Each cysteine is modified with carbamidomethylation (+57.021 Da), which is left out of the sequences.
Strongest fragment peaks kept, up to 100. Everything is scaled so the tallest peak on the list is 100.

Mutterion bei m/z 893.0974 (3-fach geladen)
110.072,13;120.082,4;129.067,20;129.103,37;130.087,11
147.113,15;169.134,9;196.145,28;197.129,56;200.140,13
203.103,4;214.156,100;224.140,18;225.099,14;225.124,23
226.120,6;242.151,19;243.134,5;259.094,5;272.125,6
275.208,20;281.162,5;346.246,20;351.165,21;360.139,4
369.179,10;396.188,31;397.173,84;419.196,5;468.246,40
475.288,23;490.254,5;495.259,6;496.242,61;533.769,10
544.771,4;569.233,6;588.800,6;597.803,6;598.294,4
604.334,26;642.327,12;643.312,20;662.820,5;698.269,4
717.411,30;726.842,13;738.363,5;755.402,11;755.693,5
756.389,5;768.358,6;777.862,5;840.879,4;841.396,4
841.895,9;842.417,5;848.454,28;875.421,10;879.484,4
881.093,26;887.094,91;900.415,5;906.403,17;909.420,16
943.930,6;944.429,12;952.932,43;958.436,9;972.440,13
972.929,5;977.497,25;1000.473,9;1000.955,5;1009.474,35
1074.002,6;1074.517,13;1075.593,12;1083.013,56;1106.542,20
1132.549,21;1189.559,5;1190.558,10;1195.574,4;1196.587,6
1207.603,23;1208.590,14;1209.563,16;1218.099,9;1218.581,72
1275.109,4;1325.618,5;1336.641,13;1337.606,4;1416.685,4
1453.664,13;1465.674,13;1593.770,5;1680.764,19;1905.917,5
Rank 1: QIGDVFISHSQEETQ(+0.98)EMLEEAKK
Probability correct: 0.99
Other contenders: n/a
Precursor error: +4.3 ppm; Intensity explained: 77%; Source protein: Prefoldin subunit 4 (PFDN4, Q9NQP4); Position in protein: 70-92; Order not shown by the fragments: G3-D4, S10-Q11
Fragment assignments: a2 214.16, p-H2O+++ 887.09, b4-NH3 397.17, y21++ 1218.58, b5-NH3 496.24, y18++ 1083.01, y16++ 952.93, y1-H2O 129.10, y17++ 1009.47, b4-H2O 396.19, y6 717.41, y7 848.45, y5 604.33, y8 977.50, y4 475.29, y10 1207.60, b2-NH3 225.12, y19++ 1132.55, y3 346.25, b6-NH3 643.31, y9 1106.54, y2 275.21, y14 1680.76, b2 242.15, b2-H2O 224.14, b16-H2O++ 906.40, y15++ 909.42, y21-H2O++ 1209.56, y1 147.11, int SH 225.10, y12 1465.67, int AK 200.14, y11 1336.64, b13-NH3 1453.66, b13-H2O++ 726.84, immonium H 110.07, y16-NH3++ 944.43, b6-H2O 642.33, b7-H2O 755.40, y1-NH3 130.09, y10-NH3 1190.56, b10-H2O++ 533.77, y17-H2O++ 1000.47, b15-H2O++ 841.90, b5-H2O 495.26, b11-H2O++ 597.80, int GDV 272.13, y16-H2O++ 943.93, b11-NH3 isotope 1196.59, y18-H2O++ 1074.00, int EE 259.09, y17-NH3++ 1000.96, b14-NH3++ 777.86, b3-H2O 281.16, b12-NH3++ 662.82, b7-NH3 756.39, int GDVF 419.20, int LE 243.13, y15-H2O++ 900.42, b9-H2O++ 490.25, y22++ 1275.11, y14++ 840.88, immonium F 120.08, y9-H2O++ 544.77, int EET 360.14, b11-NH3++ 598.29, b11-NH3 1195.57

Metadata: The sample analysed here came from Homo sapiens. Precursors were fragmented using HCD.